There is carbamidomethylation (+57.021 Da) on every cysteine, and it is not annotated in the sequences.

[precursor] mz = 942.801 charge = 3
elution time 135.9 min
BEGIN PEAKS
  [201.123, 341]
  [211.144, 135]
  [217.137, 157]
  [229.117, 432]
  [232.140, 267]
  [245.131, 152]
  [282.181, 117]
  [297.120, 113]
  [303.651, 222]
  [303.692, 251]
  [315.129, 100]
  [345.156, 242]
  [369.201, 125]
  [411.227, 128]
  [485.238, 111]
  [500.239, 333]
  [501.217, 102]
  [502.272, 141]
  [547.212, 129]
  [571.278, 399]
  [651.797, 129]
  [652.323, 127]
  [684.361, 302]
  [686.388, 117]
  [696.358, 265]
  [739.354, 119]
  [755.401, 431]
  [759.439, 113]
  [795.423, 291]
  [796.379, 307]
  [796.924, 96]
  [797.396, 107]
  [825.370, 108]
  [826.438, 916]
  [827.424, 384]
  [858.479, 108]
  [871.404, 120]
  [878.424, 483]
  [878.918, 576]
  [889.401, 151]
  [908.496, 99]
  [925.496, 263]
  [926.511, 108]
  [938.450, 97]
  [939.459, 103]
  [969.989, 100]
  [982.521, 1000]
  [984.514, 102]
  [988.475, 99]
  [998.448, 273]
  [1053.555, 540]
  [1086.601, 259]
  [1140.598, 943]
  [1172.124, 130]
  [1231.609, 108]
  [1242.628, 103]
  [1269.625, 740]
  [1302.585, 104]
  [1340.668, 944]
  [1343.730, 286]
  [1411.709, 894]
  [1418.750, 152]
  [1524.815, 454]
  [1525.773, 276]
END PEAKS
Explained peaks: y2+ at 232.140; y3+ at 369.201; y4+ at 500.239; y5+ at 571.278; y6+ at 684.361; y7+ at 755.401; y8+ at 826.438; y9+ at 925.496; y10+ at 982.521; y11+ at 1053.555; y12+ at 1140.598; y13+ at 1269.625; y14+ at 1340.668; y15+ at 1411.709; y16+ at 1524.815; b3+ at 345.156; b5+ at 547.212; b9+ at 889.401; b10+ at 988.475; b13+ at 1302.585; b9-H2O+ at 871.404; int(SL) at 201.123; int(VE) at 229.117; int(ENA-H2O) at 297.120; int(ENA) at 315.129
Proposed peptide: TGWSDASLAVENALAAESAGVAALAMHGR
How sure: secure, 99%
Mods: none
Molecular formula: C120H192N36O41S
Theoretical neutral mass: 2825.3766 Da
Bonds covered: 19 of 28
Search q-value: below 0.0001
Protein: tRNA-dihydrouridine synthase (SMU_187c, Q8DW83)
Protein's organism: Streptococcus mutans

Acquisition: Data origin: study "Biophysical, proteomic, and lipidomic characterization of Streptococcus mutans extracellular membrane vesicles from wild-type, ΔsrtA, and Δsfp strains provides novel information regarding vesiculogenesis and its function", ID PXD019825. In terms of species, the sample is from Streptococcus mutans serotype C. Conditions of this sample: material: cytoplasmic membrane; medium: Terleckyj defined medium; genotype: wild type. Protease for the digest: trypsin. These spectra were measured on Q Exactive HF.